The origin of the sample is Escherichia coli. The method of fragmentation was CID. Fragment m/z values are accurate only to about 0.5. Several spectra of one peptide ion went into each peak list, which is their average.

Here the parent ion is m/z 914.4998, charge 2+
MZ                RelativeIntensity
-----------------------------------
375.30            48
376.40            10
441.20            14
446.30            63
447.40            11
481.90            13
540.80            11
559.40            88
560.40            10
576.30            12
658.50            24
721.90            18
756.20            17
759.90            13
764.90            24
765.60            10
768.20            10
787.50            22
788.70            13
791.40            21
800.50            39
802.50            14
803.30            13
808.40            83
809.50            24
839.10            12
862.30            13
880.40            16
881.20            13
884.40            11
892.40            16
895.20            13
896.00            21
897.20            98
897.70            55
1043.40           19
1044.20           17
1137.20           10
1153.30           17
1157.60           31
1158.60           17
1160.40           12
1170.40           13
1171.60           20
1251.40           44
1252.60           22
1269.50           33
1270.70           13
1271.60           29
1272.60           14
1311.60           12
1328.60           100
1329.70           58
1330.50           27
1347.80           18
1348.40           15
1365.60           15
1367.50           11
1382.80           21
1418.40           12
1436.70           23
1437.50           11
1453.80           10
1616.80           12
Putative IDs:
  IVSSIGNNQQEVLASLR (0.99)
Modifications: none; Elemental formula: C77H134N24O27; Monoisotopic mass: 1826.9850 Da; Explained intensity: 45%; Cleavages seen: 10 of 16; From protein: 3-oxoacyl-[acyl-carrier-protein] synthase 1 (fabB, P0A953); Protein's organism: Escherichia coli; Order not fixed by the main ion series: I1-V2, S4-I5, N8-Q10, S15-R17
Peak annotations: 375.30 [y3+], 376.40 [y3+ M+1], 446.30 [y4+], 447.40 [y4+ M+1], 559.40 [y5+], 560.40 [y5+ M+1], 658.50 [y6+], 764.90 [y14++], 787.50 [y7+], 808.40 [y15++], 1157.60 [y10+], 1158.60 [y10+ M+1], 1271.60 [y11+], 1272.60 [y11+ M+1], 1328.60 [y12+], 1329.70 [y12+ M+1], 1382.80 [b13+], 1436.70 [b14-NH3+], 1437.50 [b14-NH3+ M+1], 1453.80 [b14+]